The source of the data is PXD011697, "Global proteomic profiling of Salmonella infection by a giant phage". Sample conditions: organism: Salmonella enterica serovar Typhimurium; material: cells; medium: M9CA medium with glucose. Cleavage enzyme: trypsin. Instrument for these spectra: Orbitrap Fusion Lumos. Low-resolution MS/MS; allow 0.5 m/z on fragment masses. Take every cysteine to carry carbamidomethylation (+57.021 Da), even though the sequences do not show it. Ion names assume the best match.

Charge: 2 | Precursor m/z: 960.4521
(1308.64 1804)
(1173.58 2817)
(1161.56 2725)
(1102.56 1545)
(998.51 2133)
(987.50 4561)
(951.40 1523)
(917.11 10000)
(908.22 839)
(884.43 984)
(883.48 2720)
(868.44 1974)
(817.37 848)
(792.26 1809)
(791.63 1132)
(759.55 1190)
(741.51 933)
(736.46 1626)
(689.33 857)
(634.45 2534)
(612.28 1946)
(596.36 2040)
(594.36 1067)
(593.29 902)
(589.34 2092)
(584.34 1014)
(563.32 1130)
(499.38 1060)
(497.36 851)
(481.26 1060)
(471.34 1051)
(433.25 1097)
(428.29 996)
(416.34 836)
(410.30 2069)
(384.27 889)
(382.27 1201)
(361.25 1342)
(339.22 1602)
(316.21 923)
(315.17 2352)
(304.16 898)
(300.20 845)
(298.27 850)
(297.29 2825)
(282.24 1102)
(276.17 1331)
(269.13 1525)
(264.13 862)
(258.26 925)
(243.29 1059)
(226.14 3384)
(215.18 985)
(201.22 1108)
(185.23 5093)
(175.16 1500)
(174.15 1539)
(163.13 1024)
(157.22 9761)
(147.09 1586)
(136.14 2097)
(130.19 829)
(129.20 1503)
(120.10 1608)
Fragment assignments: 147.09 [y1] | 361.25 [y3] | 589.34 [y6] | 736.46 [y7] | 883.48 [y8] | 998.51 [y9] | 1161.56 [y10] | 1308.64 [y11] | 791.63 [y13^2] | 868.44 [y15^2] | 917.11 [y16^2] | 185.23 [b2] | 282.24 [b3] | 339.22 [b4] | 612.28 [b6] | 129.20 [y1-H2O] | 264.13 [b3-H2O] | 481.26 [b5-H2O] | 594.36 [b6-H2O] | 157.22 [a2] | 584.34 [a6] | 951.40 [precursor-H2O^2] | 120.10 [F immonium] | 136.14 [Y immonium] | 884.43 [y8 M+1]
Best hit: SPPGCLFYDFFGGNTLK
Probability correct: 99%
Precursor mass error: -1.4 ppm; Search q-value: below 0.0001; Order not fixed by the main ion series: C5-L6, G12-N14, T15-L16